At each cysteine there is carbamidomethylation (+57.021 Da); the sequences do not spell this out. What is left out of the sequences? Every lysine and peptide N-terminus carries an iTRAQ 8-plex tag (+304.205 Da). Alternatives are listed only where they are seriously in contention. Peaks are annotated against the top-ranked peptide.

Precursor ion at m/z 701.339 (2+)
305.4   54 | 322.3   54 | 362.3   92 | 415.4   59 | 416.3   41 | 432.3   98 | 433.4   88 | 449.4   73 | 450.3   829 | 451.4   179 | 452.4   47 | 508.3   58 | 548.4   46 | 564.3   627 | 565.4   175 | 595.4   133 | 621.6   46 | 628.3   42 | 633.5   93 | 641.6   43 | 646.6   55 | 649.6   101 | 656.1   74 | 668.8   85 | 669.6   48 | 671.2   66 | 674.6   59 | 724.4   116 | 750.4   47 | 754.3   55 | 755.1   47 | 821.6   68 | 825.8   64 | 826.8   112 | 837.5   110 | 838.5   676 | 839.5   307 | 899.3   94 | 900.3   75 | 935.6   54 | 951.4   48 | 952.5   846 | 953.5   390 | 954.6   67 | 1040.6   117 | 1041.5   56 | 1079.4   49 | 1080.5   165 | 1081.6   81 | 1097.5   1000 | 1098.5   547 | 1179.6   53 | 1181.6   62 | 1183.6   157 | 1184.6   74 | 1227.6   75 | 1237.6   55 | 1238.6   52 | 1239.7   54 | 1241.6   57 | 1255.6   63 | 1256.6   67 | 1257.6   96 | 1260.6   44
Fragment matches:
322.3 → y2 +FR
450.3 → y3 +Q
565.4 → y4 +D
838.5 → y6 +CI
953.5 → y7 +D
1040.6 → y8 +S
362.3 → b1 +G
449.4 → b2 +S
564.3 → b3 +D
724.4 → b4 +C
837.5 → b5 +I
952.5 → b6 +D
1080.5 → b7 +Q
1227.6 → b8 +F
432.3 → y3-H2O
548.4 → y4-NH3
451.4 → y3 isotope
839.5 → y6 isotope
954.6 → y7 isotope
1041.5 → y8 isotope
1081.6 → b7 isotope
Candidates:
#1 GSDCIDQFR: secure
PTMs: only the fixed ones
Formula: C51[13C]7H92N17[15N]O20S
Calculated mass: 1400.6661 Da
Bonds covered: 8 of 8

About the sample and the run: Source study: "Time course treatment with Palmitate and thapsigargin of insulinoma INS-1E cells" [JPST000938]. Organism of origin: Rattus rattus. The sample: material: INS-1E insulinoma cells; strain: INS-1E. The protein sample was treated with trypsin for digestion. Spectra were recorded on LTQ Orbitrap Velos using CID fragmentation. Fragments were measured at unit resolution, so match them within 0.5 m/z.